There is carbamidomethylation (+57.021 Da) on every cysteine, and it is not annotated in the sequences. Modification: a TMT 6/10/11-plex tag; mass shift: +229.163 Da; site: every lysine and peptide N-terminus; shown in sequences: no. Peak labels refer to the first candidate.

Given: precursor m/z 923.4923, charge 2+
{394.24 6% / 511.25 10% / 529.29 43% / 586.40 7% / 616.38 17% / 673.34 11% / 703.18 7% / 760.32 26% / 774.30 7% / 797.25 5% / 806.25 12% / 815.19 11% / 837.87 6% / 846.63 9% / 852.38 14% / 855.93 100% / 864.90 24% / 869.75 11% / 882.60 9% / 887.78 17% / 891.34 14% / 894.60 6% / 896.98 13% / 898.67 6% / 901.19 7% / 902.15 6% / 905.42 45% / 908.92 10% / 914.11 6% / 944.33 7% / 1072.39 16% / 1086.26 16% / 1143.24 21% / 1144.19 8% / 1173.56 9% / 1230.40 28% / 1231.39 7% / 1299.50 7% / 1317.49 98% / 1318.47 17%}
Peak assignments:
m/z 529.29: y6
m/z 616.38: y7
m/z 703.18: y8
m/z 774.30: y9
m/z 1086.26: y12
m/z 1173.56: y13
m/z 586.40: b4
m/z 673.34: b5
m/z 760.32: b6
m/z 944.33: b8
m/z 1072.39: b9
m/z 1143.24: b10
m/z 1230.40: b11
m/z 1317.49: b12
m/z 511.25: y6-H2O
m/z 1299.50: b12-H2O
m/z 1144.19: b10 isotope
m/z 1231.39: b11 isotope
m/z 1318.47: b12 isotope
Best candidate: VGSLSSPSQASSPGGTVV (prob. 90%)
PTMs: only the fixed ones
Theoretical neutral mass: 1844.9683 Da
Share of listed intensity explained: 52%
Bond coverage: 8 of 17
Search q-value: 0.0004
Protein: Isoform 2 of WD repeat-containing protein 20 (WDR20, Q8TBZ3-2)
Location: 564-581
Protein's organism: Homo sapiens
Observed mass: 1844.970 Da
Order taken from the database: V1-L4, P7-S8, P13-V18

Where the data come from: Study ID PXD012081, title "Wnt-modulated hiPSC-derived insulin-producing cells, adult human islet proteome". Source organism: Homo sapiens. Sample conditions: run type: fraction series; material: hiPSC-derived pancreatic endocrine cells and adult pancreatic islets (mixed in TMT pool); extract: basic pH reversed-phase peptide fraction. The digesting enzyme was trypsin. Fragment spectra were generated by CID and measured on Orbitrap Fusion. Fragment tolerance: 0.5 m/z.